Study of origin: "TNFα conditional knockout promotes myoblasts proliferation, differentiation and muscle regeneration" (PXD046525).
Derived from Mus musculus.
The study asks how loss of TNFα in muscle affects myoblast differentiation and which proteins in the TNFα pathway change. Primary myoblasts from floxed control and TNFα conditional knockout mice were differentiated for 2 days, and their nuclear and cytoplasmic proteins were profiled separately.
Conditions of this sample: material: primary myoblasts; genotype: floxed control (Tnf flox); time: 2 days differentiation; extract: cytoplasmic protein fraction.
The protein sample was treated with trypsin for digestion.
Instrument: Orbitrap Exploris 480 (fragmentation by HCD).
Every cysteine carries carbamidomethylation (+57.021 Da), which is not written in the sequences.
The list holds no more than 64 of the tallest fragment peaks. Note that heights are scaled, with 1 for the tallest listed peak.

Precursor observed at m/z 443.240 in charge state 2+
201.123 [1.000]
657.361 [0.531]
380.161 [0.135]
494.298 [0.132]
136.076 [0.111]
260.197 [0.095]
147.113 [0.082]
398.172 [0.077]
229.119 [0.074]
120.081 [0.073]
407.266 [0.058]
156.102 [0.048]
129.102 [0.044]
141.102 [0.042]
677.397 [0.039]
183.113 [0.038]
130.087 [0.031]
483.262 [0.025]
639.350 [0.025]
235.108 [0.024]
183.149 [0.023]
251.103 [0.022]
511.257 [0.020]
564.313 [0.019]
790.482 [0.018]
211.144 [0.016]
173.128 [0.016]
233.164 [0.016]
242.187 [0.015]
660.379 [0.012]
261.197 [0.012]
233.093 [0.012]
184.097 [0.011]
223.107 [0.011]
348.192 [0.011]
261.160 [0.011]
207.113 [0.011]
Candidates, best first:
* DIYSFIK	50%
* DIYSFLK	50%
What each peak is for the first candidate: 120.081 is immonium F | 129.102 is y1-18 | 130.087 is y1-17 | 136.076 is immonium Y | 147.113 is y1 | 201.123 is a2 | 207.113 is internal SF-28 | 223.107 is internal YS-28 | 229.119 is b2 | 233.093 is internal YS-18 | 233.164 is internal FI-28 | 235.108 is internal SF | 242.187 is y2-18 | 251.103 is internal YS | 260.197 is y2 | 261.160 is internal FI | 348.192 is internal SFI | 380.161 is internal YSF-18 | 398.172 is internal YSF | 407.266 is y3 | 494.298 is y4 | 511.257 is internal IYSF | 639.350 is y5-18 | 657.361 is y5